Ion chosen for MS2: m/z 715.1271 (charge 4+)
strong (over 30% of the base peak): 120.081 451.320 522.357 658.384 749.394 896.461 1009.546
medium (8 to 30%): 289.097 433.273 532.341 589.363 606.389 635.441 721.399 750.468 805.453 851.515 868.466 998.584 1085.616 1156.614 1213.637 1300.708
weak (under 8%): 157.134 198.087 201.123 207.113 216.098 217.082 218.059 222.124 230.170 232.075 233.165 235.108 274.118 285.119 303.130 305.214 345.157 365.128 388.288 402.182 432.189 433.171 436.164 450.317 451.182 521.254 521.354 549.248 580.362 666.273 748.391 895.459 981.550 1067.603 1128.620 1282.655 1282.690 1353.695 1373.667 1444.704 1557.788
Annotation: [(451.320, "y1 +K(+304.21)"), (522.357, "y2 +A"), (635.441, "y3 +I"), (750.468, "y4 +D"), (851.515, "y5 +T"), (998.584, "y6 +F"), (1085.616, "y7 +S"), (1300.708, "y9 +SQ"), (433.273, "b1 +(+304.21)-Q"), (532.341, "b2 +V"), (589.363, "b3 +G"), (749.394, "b4 +C(+57.02)"), (896.461, "b5 +F"), (1009.546, "b6 +L"), (1156.614, "b7 +F"), (1213.637, "b8 +G"), (1373.667, "b9 +C(+57.02)"), (1444.704, "b10 +A"), (1557.788, "b11 +I"), (981.550, "y6-NH3"), (1067.603, "y7-H2O"), (1282.690, "y9-H2O"), (721.399, "a4"), (868.466, "a5"), (1128.620, "a7"), (198.087, "int. SQ-H2O"), (201.123, "int. IS"), (207.113, "int. SF-CO"), (216.098, "int. SQ"), (217.082, "int. TD"), (218.059, "int. GC(+57.02)"), (232.075, "int. C(+57.02)A"), (235.108, "int. SF"), (285.119, "int. SQS-H2O"), (289.097, "int. GC(+57.02)A"), (303.130, "int. SQS"), (345.157, "int. C(+57.02)AI"), (365.128, "int. GC(+57.02)F"), (402.182, "int. GC(+57.02)AI"), (432.189, "int. C(+57.02)AIS"), (436.164, "int. FGC(+57.02)A"), (451.182, "int. SFTD"), (120.081, "imm F"), (305.214, "tag ion")]
Match: (+304.21)-QVGC(+57.02)FLFGC(+57.02)AISQSFTDIAK(+304.21) (confidence 0.99)
Modifications: a TMTpro tag on the N-terminus, carbamidomethylation on C4, carbamidomethylation on C9 and a TMTpro tag on K20; Error: -0.2 ppm; Bond coverage: 18 of 19; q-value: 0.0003; Measured neutral mass: 2856.479 Da; Residues whose order the peaks leave open: S12-Q13

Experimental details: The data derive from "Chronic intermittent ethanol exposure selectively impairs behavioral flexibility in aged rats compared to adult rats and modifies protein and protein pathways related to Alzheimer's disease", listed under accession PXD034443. Sample organism: Rattus norvegicus. Sample conditions: material: hippocampus; time: young adult (8 weeks old at start); tmt mix: ethanol gavage and water gavage rats; fraction: 19. Proteins were cut into peptides with trypsin. The measurements were made on Q Exactive HF.